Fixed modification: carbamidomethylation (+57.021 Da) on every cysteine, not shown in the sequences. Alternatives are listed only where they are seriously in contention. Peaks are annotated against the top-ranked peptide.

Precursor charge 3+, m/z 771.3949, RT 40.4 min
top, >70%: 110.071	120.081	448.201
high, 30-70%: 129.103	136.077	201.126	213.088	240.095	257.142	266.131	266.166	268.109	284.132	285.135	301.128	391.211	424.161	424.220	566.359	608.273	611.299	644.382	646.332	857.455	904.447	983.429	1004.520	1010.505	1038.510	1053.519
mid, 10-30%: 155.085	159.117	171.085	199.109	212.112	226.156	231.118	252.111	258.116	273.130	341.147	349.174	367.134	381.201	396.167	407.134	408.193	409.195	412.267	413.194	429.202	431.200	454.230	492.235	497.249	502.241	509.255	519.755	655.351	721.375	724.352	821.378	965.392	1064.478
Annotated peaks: 412.267 y_3 | 655.351 y_6 | 857.455 y_8 | 1004.520 y_9 | 285.135 b_2 | 448.201 b_3 | 724.352 b_5 | 983.429 b_8 | 129.103 y_1-H2O | 1064.478 b_9-H2O | 257.142 a_2 | 110.071 H immonium | 120.081 F immonium | 136.077 Y immonium
Leading candidate: FHYYLGDSVLLFTTDGAHKK
ID confidence: 90%
Alternative assignments: none in contention
Modified residues: none
Intensity explained: 33%
Backbone bonds with an ion: 8 of 19
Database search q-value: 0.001
From protein: Beta-galactosidase (GLB1, G1SPR5)
Organism: Oryctolagus cuniculus
Stretches of unproven order: F1-H2, Y4-L5, G6-S8, V9-L11, D15-A17, H18-K20

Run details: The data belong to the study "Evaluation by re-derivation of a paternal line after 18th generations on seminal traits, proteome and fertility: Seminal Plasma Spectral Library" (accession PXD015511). The sample analysed here came from Oryctolagus cuniculus. The study asks whether 18 generations of selection for daily weight gain in a paternal rabbit line changed semen traits, the seminal plasma and sperm proteome, and fertility, by comparing two groups re-derived from vitrified embryos. These runs form a spectral library: a pool of seminal plasma from both groups, split into gel slices and run in data-dependent mode to support later SWATH quantification. Sample details: strain: paternal line R; material: seminal plasma; extract: 1D SDS-PAGE gel slices, in-gel trypsin digest. Proteins were cut into peptides with trypsin. Source instrument: TripleTOF 5600.